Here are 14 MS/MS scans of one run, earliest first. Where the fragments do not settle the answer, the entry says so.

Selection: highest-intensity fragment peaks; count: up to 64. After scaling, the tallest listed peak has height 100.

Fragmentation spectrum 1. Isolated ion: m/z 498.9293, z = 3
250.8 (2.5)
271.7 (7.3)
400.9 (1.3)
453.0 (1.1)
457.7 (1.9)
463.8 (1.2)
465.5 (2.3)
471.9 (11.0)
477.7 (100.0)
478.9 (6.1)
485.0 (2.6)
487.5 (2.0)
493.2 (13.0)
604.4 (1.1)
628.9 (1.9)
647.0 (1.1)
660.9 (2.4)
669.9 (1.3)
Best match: [+229.1629]-RREEEM[+15.9949]MIR - tentative, 45% or [+229.1629]-RREEEMM[+15.9949]IR - tentative, 40%
Positional isomers that this scan does not fully resolve.
What each peak is (best match): 271.7 [b2++] | 465.5 [b5++] | 493.2 [p-H2O+++] | 660.9 [b8++]

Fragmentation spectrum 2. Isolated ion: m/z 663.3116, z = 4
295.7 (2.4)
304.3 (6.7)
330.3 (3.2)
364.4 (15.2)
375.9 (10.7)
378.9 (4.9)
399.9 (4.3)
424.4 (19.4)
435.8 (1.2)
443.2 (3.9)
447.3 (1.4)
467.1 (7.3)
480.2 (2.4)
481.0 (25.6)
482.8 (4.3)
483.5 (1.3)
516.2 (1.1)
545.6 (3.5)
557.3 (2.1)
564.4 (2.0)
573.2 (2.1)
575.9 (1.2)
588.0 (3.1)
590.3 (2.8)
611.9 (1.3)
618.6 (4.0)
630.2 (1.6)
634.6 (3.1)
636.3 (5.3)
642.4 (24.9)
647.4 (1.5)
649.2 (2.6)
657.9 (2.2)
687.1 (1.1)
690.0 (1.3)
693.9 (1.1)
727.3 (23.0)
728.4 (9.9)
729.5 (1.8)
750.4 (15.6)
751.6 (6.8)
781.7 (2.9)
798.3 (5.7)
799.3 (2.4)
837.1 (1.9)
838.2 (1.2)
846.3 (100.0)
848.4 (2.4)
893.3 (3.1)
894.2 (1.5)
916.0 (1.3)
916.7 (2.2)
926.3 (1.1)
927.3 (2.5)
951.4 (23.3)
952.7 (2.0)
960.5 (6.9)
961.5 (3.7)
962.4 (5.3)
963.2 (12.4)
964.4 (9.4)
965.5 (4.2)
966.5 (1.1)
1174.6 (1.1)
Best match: [+229.1629]-VNFC[+57.0215]PLPSEQC[+57.0215]YQAPGGPEDR - firm, 99%
What each peak is: 364.4 [y7++] | 375.9 [b4++] | 424.4 [b5++] | 443.2 [b2] | 481.0 [b6++] | 573.2 [y5] | 590.3 [b3] | 727.3 [y7] | 728.4 [y7 M+1] | 750.4 [b4] | 798.3 [y8] | 799.3 [y8 M+1] | 846.3 [y15++] | 951.4 [y17++] | 960.5 [b6] | 961.5 [b6 M+1] | 962.4 [b14++]

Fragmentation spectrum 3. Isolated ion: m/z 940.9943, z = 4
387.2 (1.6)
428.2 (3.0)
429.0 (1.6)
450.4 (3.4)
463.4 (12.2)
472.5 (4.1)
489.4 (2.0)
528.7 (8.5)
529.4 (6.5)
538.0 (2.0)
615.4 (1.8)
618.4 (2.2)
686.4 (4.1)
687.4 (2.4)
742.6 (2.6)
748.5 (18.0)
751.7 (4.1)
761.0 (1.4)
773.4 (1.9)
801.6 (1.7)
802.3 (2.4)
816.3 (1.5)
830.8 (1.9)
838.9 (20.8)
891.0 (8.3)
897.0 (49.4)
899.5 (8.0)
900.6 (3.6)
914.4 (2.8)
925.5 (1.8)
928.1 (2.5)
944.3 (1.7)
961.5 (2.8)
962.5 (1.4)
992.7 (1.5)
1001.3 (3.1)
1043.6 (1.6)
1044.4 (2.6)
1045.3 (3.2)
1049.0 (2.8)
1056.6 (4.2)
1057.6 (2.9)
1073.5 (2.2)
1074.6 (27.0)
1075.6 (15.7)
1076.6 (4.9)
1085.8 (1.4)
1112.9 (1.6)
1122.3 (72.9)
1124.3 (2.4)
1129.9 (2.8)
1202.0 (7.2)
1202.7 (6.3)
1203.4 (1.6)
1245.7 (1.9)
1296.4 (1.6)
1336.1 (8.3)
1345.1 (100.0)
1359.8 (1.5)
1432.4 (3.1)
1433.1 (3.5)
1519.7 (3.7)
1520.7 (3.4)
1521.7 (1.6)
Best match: [+229.1629]-ALNSASTSLPTSC[+57.0215]PGSEPVPTHQQGQPALELK[+229.1629] - firm, 99%
What each peak is: 450.4 [y6++] | 618.4 [y3] | 686.4 [b5] | 687.4 [b5 M+1] | 748.5 [y19+++] | 773.4 [b6] | 838.9 [y13++] | 899.5 [y6] | 900.6 [y6 M+1] | 961.5 [b8] | 962.5 [b8 M+1] | 1056.6 [b9-H2O] | 1073.5 [y18++] | 1074.6 [b9] | 1075.6 [b9 M+1] | 1336.1 [y23-NH3++] | 1519.7 [b13] | 1520.7 [b13 M+1]

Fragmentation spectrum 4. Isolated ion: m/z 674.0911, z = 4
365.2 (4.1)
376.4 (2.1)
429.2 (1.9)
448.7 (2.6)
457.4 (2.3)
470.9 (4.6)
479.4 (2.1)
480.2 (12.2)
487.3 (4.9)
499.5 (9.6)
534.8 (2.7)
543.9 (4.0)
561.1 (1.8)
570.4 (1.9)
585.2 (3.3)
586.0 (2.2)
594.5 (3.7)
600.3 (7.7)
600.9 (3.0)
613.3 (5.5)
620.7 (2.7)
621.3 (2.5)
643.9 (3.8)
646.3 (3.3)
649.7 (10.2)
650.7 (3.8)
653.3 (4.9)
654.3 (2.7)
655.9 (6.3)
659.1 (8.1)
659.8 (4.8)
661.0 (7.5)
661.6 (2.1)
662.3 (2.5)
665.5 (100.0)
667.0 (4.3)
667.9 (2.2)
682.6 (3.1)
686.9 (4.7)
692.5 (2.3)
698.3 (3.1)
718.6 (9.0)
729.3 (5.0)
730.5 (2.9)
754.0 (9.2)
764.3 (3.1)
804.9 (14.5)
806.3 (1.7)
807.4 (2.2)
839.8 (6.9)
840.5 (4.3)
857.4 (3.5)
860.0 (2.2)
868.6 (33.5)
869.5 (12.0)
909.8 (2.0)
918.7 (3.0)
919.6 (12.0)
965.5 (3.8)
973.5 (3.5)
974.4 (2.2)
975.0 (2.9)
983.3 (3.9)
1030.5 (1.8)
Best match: [+229.1629]-SGILEQTGATAAVLQSDTMDHYR - good, 90%
What each peak is: 487.3 [b3] | 600.3 [b4] | 649.7 [y18-H2O+++] | 665.5 [b12++] | 718.6 [y12++] | 729.3 [b5] | 754.0 [y13++] | 804.9 [y14++] | 857.4 [b6] | 868.6 [y16++]

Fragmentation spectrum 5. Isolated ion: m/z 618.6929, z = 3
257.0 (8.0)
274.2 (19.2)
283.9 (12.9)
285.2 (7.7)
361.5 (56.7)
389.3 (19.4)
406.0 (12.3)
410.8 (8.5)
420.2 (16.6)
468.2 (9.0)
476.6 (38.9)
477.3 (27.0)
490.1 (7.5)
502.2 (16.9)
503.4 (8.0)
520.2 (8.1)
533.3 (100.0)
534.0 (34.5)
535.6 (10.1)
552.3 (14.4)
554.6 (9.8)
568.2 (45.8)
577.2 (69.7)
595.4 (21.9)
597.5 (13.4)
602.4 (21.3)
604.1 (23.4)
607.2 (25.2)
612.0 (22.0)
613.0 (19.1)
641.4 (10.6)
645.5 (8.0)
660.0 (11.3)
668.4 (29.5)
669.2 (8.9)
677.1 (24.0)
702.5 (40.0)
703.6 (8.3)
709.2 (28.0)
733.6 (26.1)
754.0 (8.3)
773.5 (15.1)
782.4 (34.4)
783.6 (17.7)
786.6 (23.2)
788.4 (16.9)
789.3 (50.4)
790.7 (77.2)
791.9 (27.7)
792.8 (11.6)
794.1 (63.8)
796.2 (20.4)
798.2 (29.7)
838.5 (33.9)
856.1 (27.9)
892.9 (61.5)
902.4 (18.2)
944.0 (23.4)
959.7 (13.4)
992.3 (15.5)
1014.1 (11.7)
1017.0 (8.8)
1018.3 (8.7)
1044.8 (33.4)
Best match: [+229.1629]-SHLATVNLSSLLDVR - firm, 99%
What each peak is: 257.0 [y2-NH3] | 274.2 [y2] | 389.3 [y3] | 476.6 [b7++] | 502.2 [y4] | 533.3 [b8++] | 577.2 [b9++] | 677.1 [b11++] | 702.5 [y6] | 703.6 [y6 M+1] | 733.6 [b12++] | 789.3 [y7] | 838.5 [b6] | 902.4 [y8]

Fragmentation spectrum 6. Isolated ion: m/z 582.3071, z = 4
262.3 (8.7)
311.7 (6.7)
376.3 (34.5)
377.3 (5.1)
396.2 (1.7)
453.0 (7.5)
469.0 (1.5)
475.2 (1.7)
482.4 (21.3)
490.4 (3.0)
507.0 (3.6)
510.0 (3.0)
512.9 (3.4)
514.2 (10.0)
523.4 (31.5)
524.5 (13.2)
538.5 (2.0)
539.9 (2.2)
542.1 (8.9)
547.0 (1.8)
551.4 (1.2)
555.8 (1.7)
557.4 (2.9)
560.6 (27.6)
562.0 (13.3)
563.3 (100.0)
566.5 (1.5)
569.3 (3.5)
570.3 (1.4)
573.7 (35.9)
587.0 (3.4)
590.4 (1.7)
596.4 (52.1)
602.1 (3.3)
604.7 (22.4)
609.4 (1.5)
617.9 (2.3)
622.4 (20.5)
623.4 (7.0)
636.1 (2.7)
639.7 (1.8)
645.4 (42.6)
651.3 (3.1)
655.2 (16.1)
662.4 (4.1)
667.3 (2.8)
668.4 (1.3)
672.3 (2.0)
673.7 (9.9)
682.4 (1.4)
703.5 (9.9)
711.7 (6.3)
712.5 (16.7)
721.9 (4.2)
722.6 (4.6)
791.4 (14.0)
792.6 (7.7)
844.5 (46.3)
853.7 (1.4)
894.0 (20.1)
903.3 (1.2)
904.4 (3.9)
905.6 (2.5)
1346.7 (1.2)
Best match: [+229.1629]-FEGVELNTDEPPM[+15.9949]VFK[+229.1629] - firm, 99%
What each peak is: 262.3 [y2++] | 311.7 [y3++] | 376.3 [y1] | 377.3 [b1] | 482.4 [y6++] | 523.4 [y2] | 524.5 [y2 M+1] | 560.6 [b8++] | 563.3 [b3] | 604.7 [y8++] | 617.9 [b9++] | 622.4 [y3] | 623.4 [y3 M+1] | 655.2 [y9++] | 662.4 [b4] | 721.9 [b11-H2O++] | 791.4 [b5] | 792.6 [b5 M+1] | 904.4 [b6]

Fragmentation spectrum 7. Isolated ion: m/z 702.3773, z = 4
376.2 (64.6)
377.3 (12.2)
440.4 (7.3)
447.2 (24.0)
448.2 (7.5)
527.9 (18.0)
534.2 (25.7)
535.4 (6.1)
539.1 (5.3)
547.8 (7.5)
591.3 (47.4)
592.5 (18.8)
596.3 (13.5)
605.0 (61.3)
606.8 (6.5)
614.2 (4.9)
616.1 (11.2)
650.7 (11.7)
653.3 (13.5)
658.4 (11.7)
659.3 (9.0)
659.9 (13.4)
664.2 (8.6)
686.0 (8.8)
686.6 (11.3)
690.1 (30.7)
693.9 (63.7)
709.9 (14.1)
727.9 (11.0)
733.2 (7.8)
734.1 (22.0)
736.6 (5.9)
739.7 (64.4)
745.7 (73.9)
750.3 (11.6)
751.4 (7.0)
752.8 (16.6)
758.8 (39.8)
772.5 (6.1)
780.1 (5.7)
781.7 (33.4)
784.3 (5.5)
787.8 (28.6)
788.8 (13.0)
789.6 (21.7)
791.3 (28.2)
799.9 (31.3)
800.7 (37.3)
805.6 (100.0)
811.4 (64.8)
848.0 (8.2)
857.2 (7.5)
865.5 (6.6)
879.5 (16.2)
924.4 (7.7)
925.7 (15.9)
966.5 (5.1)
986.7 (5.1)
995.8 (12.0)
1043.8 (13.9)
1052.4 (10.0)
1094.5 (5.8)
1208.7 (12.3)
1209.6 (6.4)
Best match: [+229.1629]-DYEIESQNPLASPTNTLLGSAK[+229.1629] - firm, 99%
What each peak is: 376.2 [y1] | 377.3 [y1 M+1] | 447.2 [y2] | 448.2 [y2 M+1] | 534.2 [y3] | 535.4 [y3 M+1] | 591.3 [y4] | 592.5 [y4 M+1] | 605.0 [b8++] | 616.1 [y10++] | 686.0 [y12-H2O++] | 745.7 [b11++] | 750.3 [b4] | 780.1 [b12-H2O++] | 799.9 [y14++] | 848.0 [y15-H2O++] | 857.2 [y15++] | 879.5 [b5] | 966.5 [b6] | 995.8 [b16++] | 1052.4 [b17++] | 1094.5 [b7] | 1208.7 [b8] | 1209.6 [b8 M+1]

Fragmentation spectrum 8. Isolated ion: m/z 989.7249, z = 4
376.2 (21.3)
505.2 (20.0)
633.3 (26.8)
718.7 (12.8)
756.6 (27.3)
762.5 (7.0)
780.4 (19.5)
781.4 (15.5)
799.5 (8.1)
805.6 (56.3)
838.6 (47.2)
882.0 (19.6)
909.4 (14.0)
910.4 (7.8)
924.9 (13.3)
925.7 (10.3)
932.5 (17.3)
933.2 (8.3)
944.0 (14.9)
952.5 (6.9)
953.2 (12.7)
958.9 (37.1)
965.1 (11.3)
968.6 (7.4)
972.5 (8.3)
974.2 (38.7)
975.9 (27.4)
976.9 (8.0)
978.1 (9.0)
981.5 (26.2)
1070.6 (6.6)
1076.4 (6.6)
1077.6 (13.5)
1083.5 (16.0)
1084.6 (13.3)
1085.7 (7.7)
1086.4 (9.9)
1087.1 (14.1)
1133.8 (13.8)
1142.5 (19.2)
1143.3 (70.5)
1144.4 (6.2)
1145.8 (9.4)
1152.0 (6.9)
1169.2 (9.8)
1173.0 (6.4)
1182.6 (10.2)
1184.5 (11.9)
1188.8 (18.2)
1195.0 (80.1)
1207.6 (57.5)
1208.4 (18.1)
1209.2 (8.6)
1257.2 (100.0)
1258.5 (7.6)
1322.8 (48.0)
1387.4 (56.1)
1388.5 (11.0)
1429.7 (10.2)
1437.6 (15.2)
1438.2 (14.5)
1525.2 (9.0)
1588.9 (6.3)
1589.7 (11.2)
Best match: [+229.1629]-LTEELQTVENGYHDNPTLEVMETSSEM[+15.9949]QEK[+229.1629] - good, 90%
What each peak is: 376.2 [y1] | 505.2 [y2] | 633.3 [y3] | 780.4 [y4] | 838.6 [y19+++] | 909.4 [y5] | 910.4 [y5 M+1] | 944.0 [y14++] | 978.1 [b15-H2O++] | 1083.5 [y7] | 1084.6 [y7 M+1] | 1086.4 [b17++] | 1142.5 [b18++] | 1184.5 [y8] | 1207.6 [b19++] | 1257.2 [y19++] | 1437.6 [b23++] | 1589.7 [b12-NH3]

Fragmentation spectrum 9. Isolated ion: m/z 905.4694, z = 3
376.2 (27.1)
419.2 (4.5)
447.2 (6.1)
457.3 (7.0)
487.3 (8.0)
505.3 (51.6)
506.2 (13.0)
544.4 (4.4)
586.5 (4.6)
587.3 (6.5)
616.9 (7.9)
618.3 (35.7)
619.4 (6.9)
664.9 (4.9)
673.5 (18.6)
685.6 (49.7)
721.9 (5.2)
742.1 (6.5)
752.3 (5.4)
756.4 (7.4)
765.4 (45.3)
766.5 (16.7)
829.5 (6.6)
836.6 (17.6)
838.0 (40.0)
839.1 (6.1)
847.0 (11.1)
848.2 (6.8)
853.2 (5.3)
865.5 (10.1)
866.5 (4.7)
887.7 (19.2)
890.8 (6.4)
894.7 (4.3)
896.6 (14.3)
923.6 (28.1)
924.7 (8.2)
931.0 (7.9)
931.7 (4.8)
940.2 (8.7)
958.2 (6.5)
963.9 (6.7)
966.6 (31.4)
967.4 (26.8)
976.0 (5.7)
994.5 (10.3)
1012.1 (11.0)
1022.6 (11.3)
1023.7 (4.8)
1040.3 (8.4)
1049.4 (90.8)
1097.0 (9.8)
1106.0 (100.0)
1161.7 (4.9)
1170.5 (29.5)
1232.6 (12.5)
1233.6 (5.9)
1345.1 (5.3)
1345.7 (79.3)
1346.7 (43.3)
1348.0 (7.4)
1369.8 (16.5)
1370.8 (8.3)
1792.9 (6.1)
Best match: [+229.1629]-QVSEGTDNGDLPSYVSAFIEK[+229.1629] - firm, 99%
What each peak is: 376.2 [y1] | 457.3 [b2] | 487.3 [y2-H2O] | 505.3 [y2] | 506.2 [y2 M+1] | 544.4 [b3] | 616.9 [b10++] | 618.3 [y3] | 619.4 [y3 M+1] | 673.5 [b11++ or b4] | 685.6 [y10++] | 721.9 [b12++] | 742.1 [y11++] | 756.4 [b13-H2O++] | 765.4 [y4 or b13++] | 836.6 [y5] | 838.0 [b14-H2O++] | 847.0 [b14++] | 887.7 [b15-H2O++] | 896.6 [b15++] | 923.6 [y6] | 924.7 [y6 M+1] | 931.0 [b16-H2O++] | 940.2 [b16++] | 966.6 [b17-H2O++] | 1022.6 [y7] | 1023.7 [y7 M+1] | 1040.3 [b18-H2O++] | 1049.4 [b18++] | 1097.0 [b19-H2O++ or b19-NH3++] | 1106.0 [b19++] | 1170.5 [b20++ or y20-H2O++] | 1232.6 [b10] | 1233.6 [b10 M+1] | 1345.7 [b11] | 1346.7 [b11 M+1] | 1369.8 [y10] | 1370.8 [y10 M+1]

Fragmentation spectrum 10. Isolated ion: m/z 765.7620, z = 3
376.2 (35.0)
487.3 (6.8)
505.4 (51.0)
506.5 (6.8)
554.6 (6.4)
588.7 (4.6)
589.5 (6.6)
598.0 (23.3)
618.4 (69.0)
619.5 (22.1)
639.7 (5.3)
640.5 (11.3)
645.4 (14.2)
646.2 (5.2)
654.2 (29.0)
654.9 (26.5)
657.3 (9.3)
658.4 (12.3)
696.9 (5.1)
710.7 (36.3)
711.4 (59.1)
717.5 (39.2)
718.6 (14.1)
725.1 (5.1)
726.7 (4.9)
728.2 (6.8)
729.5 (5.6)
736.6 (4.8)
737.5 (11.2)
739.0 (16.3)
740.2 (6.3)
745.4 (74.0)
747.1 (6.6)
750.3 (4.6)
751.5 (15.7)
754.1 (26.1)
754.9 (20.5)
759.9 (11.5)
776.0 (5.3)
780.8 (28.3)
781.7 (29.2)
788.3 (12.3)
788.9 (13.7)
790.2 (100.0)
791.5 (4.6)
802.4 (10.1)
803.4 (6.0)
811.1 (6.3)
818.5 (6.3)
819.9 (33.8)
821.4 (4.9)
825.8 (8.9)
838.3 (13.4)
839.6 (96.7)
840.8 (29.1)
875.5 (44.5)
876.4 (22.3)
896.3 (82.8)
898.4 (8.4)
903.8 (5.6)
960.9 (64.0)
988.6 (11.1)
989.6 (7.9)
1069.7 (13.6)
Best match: [+229.1629]-RDSGSGGFNSLISAVLEK[+229.1629] - firm, 99%
What each peak is: 376.2 [y1] | 487.3 [y2-H2O] | 505.4 [y2] | 506.5 [y2 M+1] | 598.0 [b10++] | 618.4 [y3] | 619.5 [y3 M+1] | 645.4 [b4 or b11-H2O++] | 654.2 [b11++] | 711.4 [b12++] | 717.5 [y4] | 718.6 [y4 M+1] | 754.1 [y12++] | 759.9 [p-H2O+++] | 790.2 [b14++] | 839.6 [b15++] | 875.5 [y6] | 876.4 [y6 M+1] | 896.3 [b16++] | 898.4 [y16++] | 960.9 [b17++] | 988.6 [y7] | 989.6 [y7 M+1]

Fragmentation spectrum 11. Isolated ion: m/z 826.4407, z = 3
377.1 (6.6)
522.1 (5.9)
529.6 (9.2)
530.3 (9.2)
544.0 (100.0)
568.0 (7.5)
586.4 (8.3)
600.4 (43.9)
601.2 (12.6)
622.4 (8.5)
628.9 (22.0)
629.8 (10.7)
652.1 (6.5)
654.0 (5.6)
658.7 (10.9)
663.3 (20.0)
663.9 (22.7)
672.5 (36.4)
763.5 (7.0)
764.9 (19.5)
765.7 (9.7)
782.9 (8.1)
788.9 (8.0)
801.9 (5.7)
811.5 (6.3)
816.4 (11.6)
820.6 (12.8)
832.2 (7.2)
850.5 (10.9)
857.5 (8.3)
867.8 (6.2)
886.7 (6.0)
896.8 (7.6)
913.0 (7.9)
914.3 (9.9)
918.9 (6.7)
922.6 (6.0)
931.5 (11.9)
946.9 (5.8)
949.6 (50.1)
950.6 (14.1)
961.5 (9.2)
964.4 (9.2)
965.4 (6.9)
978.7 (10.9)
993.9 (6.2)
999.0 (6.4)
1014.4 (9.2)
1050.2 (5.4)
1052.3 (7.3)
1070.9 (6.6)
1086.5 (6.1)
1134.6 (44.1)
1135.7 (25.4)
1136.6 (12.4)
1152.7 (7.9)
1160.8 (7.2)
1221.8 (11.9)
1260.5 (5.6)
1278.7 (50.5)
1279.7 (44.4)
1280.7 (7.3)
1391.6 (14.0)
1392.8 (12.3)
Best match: [+229.1629]-LGSFESVHLGSPC[+57.0215]LLEALYR - firm, 99%
What each peak is: 544.0 [b8++] | 568.0 [y9++] | 600.4 [b9++] | 628.9 [b10++] | 672.5 [b11++] | 763.5 [b5] | 764.9 [y13++] | 820.6 [p-H2O+++] | 850.5 [b6] | 857.5 [b14++] | 914.3 [b15++] | 922.6 [y16++] | 931.5 [b7-H2O] | 949.6 [b7] | 950.6 [b7 M+1] | 978.7 [b16++] | 1014.4 [b17++] | 1070.9 [b18++] | 1086.5 [b8] | 1134.6 [y9] | 1135.7 [y9 M+1] | 1221.8 [y10] | 1278.7 [y11] | 1279.7 [y11 M+1] | 1391.6 [y12] | 1392.8 [y12 M+1]

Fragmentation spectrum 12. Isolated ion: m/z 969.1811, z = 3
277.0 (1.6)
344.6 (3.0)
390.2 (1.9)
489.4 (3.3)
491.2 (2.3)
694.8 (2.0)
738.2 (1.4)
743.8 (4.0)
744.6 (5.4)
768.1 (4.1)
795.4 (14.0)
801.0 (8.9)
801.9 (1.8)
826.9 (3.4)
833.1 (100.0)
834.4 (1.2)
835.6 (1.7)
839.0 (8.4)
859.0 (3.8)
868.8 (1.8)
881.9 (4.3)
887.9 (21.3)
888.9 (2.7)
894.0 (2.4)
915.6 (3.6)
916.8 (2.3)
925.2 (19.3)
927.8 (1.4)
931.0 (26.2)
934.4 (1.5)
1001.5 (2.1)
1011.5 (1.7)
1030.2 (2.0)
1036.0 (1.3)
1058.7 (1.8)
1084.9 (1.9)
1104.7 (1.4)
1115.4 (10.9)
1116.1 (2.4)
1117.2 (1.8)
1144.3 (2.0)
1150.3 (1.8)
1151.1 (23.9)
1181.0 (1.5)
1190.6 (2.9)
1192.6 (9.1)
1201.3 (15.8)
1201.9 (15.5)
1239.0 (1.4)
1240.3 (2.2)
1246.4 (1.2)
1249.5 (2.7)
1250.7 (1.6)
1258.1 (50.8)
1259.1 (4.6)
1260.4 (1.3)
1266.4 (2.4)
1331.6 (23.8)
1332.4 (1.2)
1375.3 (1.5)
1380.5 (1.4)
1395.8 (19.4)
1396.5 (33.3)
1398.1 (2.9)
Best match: [+229.1629]-TK[+229.1629]PMLETEVLDNDGGGLATIFEP - firm, 99%
What each peak is: 344.6 [b2++] | 744.6 [b9++] | 801.0 [b10++] | 915.6 [b12++] | 1030.2 [b15++] | 1115.4 [b17++] | 1190.6 [y12] | 1192.6 [b19-NH3++ or b19-H2O++] | 1201.3 [b19++] | 1258.1 [b20++] | 1331.6 [b21++] | 1395.8 [b22++]

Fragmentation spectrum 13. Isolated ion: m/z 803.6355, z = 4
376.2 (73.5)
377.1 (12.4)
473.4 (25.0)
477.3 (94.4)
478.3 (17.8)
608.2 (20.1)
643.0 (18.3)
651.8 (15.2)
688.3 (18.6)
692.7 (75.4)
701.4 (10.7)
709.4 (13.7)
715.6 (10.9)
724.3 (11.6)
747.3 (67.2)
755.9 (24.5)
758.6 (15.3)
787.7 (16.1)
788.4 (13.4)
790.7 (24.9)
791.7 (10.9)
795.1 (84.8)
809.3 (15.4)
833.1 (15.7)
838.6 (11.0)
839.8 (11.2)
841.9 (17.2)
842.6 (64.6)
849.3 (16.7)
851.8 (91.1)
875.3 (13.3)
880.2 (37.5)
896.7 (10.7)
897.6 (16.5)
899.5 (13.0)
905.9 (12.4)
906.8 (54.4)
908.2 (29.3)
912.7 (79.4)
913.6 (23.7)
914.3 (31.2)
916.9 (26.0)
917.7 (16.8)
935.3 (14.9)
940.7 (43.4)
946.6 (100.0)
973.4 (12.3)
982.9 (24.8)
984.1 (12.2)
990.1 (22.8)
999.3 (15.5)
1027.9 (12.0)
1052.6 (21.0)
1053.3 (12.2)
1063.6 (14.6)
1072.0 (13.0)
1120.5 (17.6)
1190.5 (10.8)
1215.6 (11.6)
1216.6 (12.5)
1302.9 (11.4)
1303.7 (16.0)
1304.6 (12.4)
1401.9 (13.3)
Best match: [+229.1629]-STYLGDWYSVNWMEDSDVEDLTK[+229.1629] - good, 90%
What each peak is: 376.2 [y1] | 377.1 [y1 M+1] | 477.3 [y2] | 478.3 [y2 M+1] | 688.3 [y4-NH3] | 755.9 [y11++] | 758.6 [b11++] | 842.6 [b12-H2O++] | 851.8 [b12++] | 905.9 [y13++] | 916.9 [b13++] | 999.3 [y15++] | 1052.6 [b7] | 1215.6 [b8]

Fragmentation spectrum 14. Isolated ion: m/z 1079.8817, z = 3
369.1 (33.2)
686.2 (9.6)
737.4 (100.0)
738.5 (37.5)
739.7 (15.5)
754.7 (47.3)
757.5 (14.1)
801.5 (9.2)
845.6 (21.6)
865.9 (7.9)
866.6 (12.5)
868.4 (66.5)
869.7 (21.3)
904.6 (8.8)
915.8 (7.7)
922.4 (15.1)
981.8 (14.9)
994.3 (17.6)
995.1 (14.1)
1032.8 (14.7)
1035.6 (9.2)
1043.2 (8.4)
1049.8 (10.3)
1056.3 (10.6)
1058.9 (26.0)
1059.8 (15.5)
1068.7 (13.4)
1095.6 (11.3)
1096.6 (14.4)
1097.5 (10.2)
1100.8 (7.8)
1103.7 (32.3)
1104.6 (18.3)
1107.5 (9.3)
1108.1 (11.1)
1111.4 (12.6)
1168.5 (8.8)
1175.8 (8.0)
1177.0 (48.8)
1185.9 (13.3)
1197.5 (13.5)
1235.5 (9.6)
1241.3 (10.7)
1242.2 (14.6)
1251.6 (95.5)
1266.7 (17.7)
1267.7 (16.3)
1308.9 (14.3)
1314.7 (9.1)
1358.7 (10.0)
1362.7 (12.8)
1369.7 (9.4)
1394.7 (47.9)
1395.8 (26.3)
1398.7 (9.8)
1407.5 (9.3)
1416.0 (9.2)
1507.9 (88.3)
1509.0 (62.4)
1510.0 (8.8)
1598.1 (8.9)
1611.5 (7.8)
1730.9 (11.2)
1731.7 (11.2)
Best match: [+229.1629]-DLLSVFQAYQLPADDYTSLMPVGDPPR - good, 90%
What each peak is: 369.1 [y3] | 737.4 [y7] | 738.5 [y7 M+1] | 754.7 [b11++] | 757.5 [b5] | 865.9 [y16++] | 868.4 [y8] | 904.6 [b6] | 922.4 [y17++] | 1032.8 [b7] | 1068.7 [y10] | 1103.7 [y20++ or b8] | 1177.0 [b19-H2O++] | 1185.9 [b19++] | 1241.3 [y22++] | 1242.2 [b20-H2O++] | 1251.6 [b20++] | 1266.7 [b9] | 1267.7 [b9 M+1] | 1314.7 [y12-H2O] | 1394.7 [b10] | 1395.8 [b10 M+1] | 1507.9 [b11] | 1509.0 [b11 M+1] | 1730.9 [y16]

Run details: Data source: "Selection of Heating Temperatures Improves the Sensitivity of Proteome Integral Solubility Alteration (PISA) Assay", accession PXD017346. Material from Homo sapiens was analysed. Lysates reduced (TCEP), alkylated (iodoacetamide), SP3 on-bead Lys-C/trypsin digestion, TMT labelling, pooling, high-pH reversed-phase fractionation into 24 fractions; LC-MS/MS with FAIMS on Orbitrap Fusion. The sample: material: cell line lysate. Digestion: trypsin. Spectra were acquired by CID fragmentation; the instrument was Orbitrap Fusion. Expect fragment mass errors of up to 0.5 m/z.